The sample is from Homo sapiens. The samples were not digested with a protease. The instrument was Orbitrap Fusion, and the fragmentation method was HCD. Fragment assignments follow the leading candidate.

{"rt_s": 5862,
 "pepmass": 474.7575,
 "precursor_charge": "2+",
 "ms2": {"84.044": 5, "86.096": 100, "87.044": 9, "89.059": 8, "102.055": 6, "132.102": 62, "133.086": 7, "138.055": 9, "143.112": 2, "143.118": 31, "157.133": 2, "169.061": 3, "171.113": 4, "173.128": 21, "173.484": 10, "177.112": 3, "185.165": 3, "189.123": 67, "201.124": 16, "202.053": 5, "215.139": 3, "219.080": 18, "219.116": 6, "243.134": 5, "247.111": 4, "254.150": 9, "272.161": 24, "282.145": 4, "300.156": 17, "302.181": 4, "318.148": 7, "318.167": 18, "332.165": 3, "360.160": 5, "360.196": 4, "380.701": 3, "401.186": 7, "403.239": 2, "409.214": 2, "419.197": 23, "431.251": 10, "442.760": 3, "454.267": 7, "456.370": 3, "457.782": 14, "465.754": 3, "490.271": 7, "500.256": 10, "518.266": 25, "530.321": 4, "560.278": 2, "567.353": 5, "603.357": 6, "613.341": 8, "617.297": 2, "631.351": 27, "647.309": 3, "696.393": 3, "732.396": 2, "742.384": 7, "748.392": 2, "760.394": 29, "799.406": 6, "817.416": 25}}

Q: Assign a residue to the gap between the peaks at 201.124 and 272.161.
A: The two peaks differ by 71.037; this matches alanine (A), residue mass 71.037.

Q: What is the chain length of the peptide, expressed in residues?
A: Its length is 9 residues.

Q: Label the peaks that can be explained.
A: 132.10 y1, 189.12 y2, 318.17 y3, 431.25 y4, 530.32 y5, 748.39 y7, 201.12 b2, 272.16 b3, 419.20 b4, 518.27 b5, 631.35 b6, 760.39 b7, 817.42 b8, 171.11 y2-H2O, 300.16 y3-H2O, 254.15 b3-H2O, 401.19 b4-H2O, 454.27 b5-CH4SO, 500.26 b5-H2O, 567.35 b6-CH4SO, 613.34 b6-H2O, 696.39 b7-CH4SO, 742.38 b7-H2O, 799.41 b8-H2O, 173.13 a2, 490.27 a5, 603.36 a6, 732.40 a7, 442.76 p-CH4SO(2+), 465.75 p-H2O(2+), 215.14 IE-CO internal, 219.08 AM[+15.9949] internal, 219.12 M[+15.9949]V-CO internal, 243.13 IE internal, 247.11 M[+15.9949]V internal, 318.15 AM[+15.9949]V internal, 332.17 LAM[+15.9949] internal, 360.20 M[+15.9949]VI internal, 84.04 immonium E-H2O, 86.10 immonium L/I, 102.06 immonium E

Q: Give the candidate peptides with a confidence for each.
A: SLAM[+15.9949]VIEGL [very high]

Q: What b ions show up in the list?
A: b2, b3, b4, b5, b6, b7 and b8.

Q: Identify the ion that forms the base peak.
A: The peak at m/z 86.096 is the ion immonium L/I, which here means the immonium ion of leucine or isoleucine.